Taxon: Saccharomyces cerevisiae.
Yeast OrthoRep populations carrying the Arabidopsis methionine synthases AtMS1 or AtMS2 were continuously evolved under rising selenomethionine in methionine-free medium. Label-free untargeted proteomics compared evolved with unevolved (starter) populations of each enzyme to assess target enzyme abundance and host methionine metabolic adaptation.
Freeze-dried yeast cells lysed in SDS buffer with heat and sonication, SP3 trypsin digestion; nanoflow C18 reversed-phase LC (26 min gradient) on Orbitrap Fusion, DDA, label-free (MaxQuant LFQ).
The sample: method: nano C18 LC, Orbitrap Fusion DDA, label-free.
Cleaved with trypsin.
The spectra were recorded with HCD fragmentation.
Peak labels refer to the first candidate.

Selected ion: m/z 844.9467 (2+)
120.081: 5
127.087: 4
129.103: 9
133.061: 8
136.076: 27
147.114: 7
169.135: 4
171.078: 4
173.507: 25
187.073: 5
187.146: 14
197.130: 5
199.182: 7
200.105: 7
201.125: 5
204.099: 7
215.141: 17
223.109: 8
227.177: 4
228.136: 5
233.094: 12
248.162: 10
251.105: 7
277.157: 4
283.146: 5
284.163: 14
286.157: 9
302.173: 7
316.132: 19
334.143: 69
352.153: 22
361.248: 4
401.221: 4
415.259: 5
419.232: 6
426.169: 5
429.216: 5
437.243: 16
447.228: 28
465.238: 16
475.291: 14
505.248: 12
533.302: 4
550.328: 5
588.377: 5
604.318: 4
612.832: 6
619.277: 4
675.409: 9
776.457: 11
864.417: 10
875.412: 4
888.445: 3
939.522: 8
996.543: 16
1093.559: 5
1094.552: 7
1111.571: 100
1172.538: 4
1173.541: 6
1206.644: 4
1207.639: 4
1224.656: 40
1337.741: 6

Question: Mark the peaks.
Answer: y1-H2O = 129.10, immonium Y = 136.08, y1 = 147.11, internal TL-CO = 187.15, internal TL-H2O = 197.13, internal LI-CO = 199.18, internal SL = 201.13, internal TL = 215.14, a2 = 223.11, internal LI = 227.18, internal LN = 228.14, b2-H2O = 233.09, y2 = 248.16, b2 = 251.11, internal STL-H2O = 284.16, internal STL = 302.17, b3-H2O = 334.14, b3 = 352.15, y3 = 361.25, internal STLI = 415.26, a4 = 437.24, b4-H2O = 447.23, b4 = 465.24, y4 = 475.29, y5 = 588.38, y11-NH3^2 = 604.32, y11^2 = 612.83, y6 = 675.41, y7 = 776.46, y8 = 939.52, y9 = 996.54, y10-H2O = 1093.56, y10-NH3 = 1094.55, y10 = 1111.57, y11-H2O = 1206.64, y11-NH3 = 1207.64, y11 = 1224.66, y12 = 1337.74

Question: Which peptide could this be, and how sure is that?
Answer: YSTLIN[+0.9840]GYTSLNITK
P(correct): 99%

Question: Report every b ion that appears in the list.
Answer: b2, b3 and b4.

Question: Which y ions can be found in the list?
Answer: y1, y2, y3, y4, y5, y6, y7, y8, y9, y10, y11 and y12.

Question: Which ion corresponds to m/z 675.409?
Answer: That's y6 at m/z 675.409, in other words the last 6 residues (SLNITK), charge 1+.